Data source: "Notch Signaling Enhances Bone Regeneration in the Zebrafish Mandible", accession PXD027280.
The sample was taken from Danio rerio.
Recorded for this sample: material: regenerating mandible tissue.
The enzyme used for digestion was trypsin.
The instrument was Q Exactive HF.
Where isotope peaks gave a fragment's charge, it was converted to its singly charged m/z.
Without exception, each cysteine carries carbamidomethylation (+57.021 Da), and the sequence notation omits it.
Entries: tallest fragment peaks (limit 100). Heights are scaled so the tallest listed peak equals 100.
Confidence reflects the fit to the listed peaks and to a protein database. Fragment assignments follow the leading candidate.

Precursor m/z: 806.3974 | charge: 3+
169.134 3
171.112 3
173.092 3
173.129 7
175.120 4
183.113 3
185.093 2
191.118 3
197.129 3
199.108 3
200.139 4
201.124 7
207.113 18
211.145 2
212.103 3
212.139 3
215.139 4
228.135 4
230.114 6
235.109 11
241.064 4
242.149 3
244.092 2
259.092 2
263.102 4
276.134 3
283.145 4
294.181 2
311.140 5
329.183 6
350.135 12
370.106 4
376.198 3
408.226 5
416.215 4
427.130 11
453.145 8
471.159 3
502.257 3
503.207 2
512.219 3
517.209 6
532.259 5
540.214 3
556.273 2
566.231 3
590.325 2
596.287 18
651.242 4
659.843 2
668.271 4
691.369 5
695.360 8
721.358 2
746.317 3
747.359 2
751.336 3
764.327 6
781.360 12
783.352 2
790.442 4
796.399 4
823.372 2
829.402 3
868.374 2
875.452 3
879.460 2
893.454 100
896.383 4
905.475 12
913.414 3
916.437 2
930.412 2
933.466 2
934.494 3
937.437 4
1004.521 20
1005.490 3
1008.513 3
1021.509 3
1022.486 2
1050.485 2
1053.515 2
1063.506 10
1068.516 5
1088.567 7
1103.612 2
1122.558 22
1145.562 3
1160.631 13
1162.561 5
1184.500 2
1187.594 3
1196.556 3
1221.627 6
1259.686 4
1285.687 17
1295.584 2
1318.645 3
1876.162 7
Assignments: 294.181: y2 +FK, 408.226: y3 +N, 596.287: y5 +GM, 695.360: y6 +V, 796.399: y7 +T, 893.454: y8 +P, 1021.509: y9 +Q, 1122.558: y10 +T, 1221.627: y11 +V, 875.452: y16^2, 235.109: b2 +SF, 350.135: b3 +D, 668.271: b6 +FGN, 781.360: b7 +I, 868.374: b8 +S, 1068.516: b10 +SL, 1196.556: b11 +Q, 502.257: y9-H2O^2, 651.242: b6-NH3, 764.327: b7-NH3, 1050.485: b10-H2O, 207.113: a2, 171.112: int PT-CO, 173.129: int IS-CO, 183.113: int IS-H2O, 199.108: int PT, 200.139: int NI-CO, 201.124: int IS, 212.103: int TQ-H2O, 228.135: int NI, 230.114: int TQ, 242.149: int LQ, 263.102: int FD, 329.183: int SLQ, 416.215: int SSLQ
Possible identities:
#1 SFDFGNISSLQVTQPTVGMNFK: 99%
Elemental formula: C108H165N27O34S
Theoretical neutral mass: 2416.1733 Da
Precursor mass error: -1.2 ppm
Intensity explained: 54%
Bond coverage: 15 of 21
From protein: Small ribosomal subunit protein eS17 (rps17, Q6P6F0)
Residues: 108-129
Stretches of unproven order: S1-F2, F4-N6, S9-L10, G18-M19, F21-K22